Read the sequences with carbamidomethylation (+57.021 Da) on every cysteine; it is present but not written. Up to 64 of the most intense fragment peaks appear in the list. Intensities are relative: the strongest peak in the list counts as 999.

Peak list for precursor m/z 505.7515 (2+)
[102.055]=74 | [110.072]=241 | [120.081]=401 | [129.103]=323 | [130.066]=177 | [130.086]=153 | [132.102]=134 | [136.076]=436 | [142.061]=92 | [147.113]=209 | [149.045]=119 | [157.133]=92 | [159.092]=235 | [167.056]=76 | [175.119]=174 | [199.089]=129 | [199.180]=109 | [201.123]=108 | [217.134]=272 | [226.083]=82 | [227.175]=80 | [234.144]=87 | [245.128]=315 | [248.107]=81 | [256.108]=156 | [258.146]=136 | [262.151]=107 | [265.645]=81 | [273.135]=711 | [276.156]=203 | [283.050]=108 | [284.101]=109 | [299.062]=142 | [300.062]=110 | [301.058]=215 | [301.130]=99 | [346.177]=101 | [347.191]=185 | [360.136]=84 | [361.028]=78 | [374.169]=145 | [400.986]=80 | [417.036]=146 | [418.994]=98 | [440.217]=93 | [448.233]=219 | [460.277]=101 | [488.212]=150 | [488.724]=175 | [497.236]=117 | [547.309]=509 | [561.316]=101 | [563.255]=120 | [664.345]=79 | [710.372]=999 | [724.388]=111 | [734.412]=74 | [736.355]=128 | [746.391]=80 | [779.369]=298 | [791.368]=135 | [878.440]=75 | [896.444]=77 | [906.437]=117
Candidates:
1. NWYSLAEK (confidence 0.99)
PTMs: none
Formula: C47H67N11O14
Calculated mass: 1009.4869 Da
Intensity explained: 46%
Bonds covered: 7 of 7
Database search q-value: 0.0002
Protein: Stringent starvation protein A (VC_0576, Q9KUE5)
Protein's organism: Vibrio cholerae
Precursor neutral mass: 1009.488 Da
Stretches of unproven order: none
Ions assigned: y6 = 710.372, a2 = 273.135, y5 = 547.309, imm(Y) = 136.076, y1-H2O = 129.103, imm(W) = 159.092, y1 = 147.113, y2 = 276.156, y3 = 347.191, y1-NH3 = 130.086, y2-H2O = 258.146, parent-NH3^2 = 497.236, b2-NH3 = 284.101, int(SL) = 201.123, y4 = 460.277, b2 = 301.130, y7-NH3^2 = 440.217, y5-NH3^2 = 265.645, y7 = 896.444, y7-H2O = 878.440, imm(E) = 102.055

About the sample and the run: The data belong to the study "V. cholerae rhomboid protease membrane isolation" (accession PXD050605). Taxonomy: Vibrio cholerae O1 biovar El Tor str. N16961. The sample: strain: N16961; material: membrane fraction; fraction: gel band 10. Protease used: trypsin. The instrument was Orbitrap Fusion Lumos.